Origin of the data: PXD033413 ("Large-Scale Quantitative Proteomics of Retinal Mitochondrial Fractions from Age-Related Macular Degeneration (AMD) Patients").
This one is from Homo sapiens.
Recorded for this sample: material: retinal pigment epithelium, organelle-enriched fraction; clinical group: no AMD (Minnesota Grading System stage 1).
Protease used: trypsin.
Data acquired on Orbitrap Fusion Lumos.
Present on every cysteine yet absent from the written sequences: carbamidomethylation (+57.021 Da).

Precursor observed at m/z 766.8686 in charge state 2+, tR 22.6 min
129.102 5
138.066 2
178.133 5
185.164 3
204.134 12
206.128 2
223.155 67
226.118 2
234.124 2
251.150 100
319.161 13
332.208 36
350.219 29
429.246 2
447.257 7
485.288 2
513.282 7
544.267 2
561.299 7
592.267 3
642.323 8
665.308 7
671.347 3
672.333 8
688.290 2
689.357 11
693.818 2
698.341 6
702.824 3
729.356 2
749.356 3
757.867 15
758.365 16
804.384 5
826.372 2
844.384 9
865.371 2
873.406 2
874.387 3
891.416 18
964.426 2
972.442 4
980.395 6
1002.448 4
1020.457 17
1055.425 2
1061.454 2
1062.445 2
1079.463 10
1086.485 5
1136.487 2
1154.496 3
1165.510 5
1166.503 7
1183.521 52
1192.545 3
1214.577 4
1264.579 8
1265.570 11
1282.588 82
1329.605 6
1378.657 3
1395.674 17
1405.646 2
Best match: HLVYESDQNKDGK, 99%
PTMs: none; Calculated monoisotopic mass: 1531.7267 Da; Precursor mass error: -2.6 ppm; Explained intensity: 92%; Backbone bonds with an ion: 12 of 12; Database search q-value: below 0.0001; Protein match: Calumenin (CALU, O43852); Organism: Homo sapiens; Order taken from the database: none
Annotation: y2 204.134, y3 319.161, y4 447.257, y5 561.299, y6 689.357, y7 804.384, y8 891.416, y9 1020.457, y10 1183.521, y10++ 592.267, y11 1282.588, y12 1395.674, y12++ 698.341, b2 251.150, b3 350.219, b4 513.282, b5 642.323, b6 729.356, b7 844.384, b8 972.442, b9 1086.485, b10 1214.577, b11 1329.605, b11++ 665.308, b12++ 693.818, y1-H2O 129.102, y4-H2O 429.246, y5-NH3 544.267, y6-H2O 671.347, y6-NH3 672.333, y8-H2O 873.406, y8-NH3 874.387, y9-H2O 1002.448, y10-H2O 1165.510, y10-NH3 1166.503, y11-H2O 1264.579, y11-NH3 1265.570, y12-NH3 1378.657, b3-H2O 332.208, b7-H2O 826.372, a2 223.155, a4 485.288, prec-H2O++ 757.867, prec-H2O++ isotope 758.365